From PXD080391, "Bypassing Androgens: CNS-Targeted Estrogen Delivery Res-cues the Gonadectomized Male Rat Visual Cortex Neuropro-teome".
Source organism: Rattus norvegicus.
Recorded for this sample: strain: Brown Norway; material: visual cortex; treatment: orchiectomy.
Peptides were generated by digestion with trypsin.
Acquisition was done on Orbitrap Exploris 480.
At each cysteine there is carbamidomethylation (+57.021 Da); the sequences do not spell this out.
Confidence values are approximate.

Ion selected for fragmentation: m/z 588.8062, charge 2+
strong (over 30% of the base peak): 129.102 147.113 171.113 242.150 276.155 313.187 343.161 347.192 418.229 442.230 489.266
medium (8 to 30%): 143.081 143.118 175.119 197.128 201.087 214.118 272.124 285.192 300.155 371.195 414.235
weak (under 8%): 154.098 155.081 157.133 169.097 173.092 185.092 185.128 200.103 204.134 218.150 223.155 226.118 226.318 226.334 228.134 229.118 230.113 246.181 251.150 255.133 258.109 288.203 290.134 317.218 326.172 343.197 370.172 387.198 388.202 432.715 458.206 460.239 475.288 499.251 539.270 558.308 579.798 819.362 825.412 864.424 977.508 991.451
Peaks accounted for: y1-H2O at 129.102, y1 at 147.113, b2 at 200.103, y2 at 204.134, a3 at 285.192, b3 at 313.187, y9^2 at 432.715, prec-H2O^2 at 579.798, b9-NH3 at 825.412, y9 at 864.424, y10 at 977.508
Best match: QALGGATKDMGK
Reliability: 90%
Formula: C48H85N15O17S
Bond coverage: 4 of 11
Order not fixed by the main ion series: Q1-A2, G4-M10